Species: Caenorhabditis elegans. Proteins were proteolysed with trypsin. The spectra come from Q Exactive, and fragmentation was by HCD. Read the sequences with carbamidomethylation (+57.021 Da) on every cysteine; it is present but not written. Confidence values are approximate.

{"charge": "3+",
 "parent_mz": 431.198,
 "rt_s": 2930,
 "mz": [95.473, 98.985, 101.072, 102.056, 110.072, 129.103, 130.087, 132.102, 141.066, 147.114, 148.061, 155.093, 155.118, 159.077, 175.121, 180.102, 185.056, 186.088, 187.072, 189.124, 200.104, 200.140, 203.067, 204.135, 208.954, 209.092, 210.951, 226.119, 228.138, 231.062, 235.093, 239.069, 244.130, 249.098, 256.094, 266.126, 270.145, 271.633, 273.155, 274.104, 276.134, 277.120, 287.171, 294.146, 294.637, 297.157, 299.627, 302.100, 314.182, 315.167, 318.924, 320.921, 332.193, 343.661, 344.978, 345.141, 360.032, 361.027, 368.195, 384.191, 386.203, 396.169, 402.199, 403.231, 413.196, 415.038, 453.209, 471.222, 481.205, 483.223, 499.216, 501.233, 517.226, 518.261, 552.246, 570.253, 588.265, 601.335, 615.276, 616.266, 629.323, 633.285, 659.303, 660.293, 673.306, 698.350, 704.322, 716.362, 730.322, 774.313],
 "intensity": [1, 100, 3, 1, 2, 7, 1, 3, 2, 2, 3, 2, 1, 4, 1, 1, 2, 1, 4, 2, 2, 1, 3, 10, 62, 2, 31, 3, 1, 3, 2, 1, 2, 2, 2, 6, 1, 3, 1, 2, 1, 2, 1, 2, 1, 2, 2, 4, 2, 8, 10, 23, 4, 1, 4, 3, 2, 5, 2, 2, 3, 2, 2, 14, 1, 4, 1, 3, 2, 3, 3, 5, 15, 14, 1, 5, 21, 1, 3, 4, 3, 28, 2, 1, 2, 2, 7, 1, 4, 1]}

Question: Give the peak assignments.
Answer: 147.114: y1 +K, 204.135: y2 +G, 332.193: y3 +Q, 403.231: y4 +A, 518.261: y5 +D, 633.285: y6 +D, 704.322: y7 +A, 244.130: b2 +DK, 315.167: b3 +A, 402.199: b4 +S, 517.226: b5 +D, 588.265: b6 +A, 294.637: b6++, 659.303: b7 +A, 129.103: y1-H2O, 130.087: y1-NH3, 314.182: y3-H2O, 386.203: y4-NH3, 501.233: y5-NH3, 615.276: y6-H2O, 343.661: y7-H2O++, 226.119: b2-H2O, 297.157: b3-H2O, 384.191: b4-H2O, 499.216: b5-H2O, 570.253: b6-H2O, 287.171: a3, 256.094: internal ASD-H2O, 274.104: internal ASD, 302.100: internal ADD, 345.141: internal ASDA, 101.072: imm. Q

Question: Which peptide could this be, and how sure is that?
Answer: DKASDAADDAQGK
P(correct): 99%

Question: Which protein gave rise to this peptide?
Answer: Plant Late Embryo Abundant (LEA) related (lea-1, H2FLL1), residues 487 to 499.

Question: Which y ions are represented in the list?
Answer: y1, y2, y3, y4, y5, y6 and y7.